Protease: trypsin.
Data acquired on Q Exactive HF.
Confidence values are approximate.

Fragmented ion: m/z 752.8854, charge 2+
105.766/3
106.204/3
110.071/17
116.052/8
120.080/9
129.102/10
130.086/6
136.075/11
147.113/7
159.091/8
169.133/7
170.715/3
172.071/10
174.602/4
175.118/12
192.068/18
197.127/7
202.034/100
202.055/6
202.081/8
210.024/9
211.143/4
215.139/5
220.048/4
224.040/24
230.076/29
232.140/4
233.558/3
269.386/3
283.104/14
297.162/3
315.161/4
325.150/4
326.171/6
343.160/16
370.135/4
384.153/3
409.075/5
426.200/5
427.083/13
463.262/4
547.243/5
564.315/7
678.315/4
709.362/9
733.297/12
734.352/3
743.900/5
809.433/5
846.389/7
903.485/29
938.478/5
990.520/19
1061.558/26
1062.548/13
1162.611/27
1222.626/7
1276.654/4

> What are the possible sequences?
NDLTASPLELFER - 0.99

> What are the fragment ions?
| m/z | ion |
|---|---|
| 120.080 | imm. F |
| 175.118 | y1 |
| 202.081 | a2 |
| 230.076 | b2 |
| 315.161 | a3 |
| 325.150 | b3-H2O |
| 343.160 | b3 |
| 426.200 | b4-H2O |
| 564.315 | y4 |
| 903.485 | y7 |
| 990.520 | y8 |
| 1061.558 | y9 |
| 1162.611 | y10 |

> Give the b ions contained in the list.
b2 and b3.

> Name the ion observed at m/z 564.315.
The peak at m/z 564.315 comes from y4, that is, the last 4 residues (LFER), charge 1+.

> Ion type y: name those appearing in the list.
y1, y4, y7, y8, y9 and y10.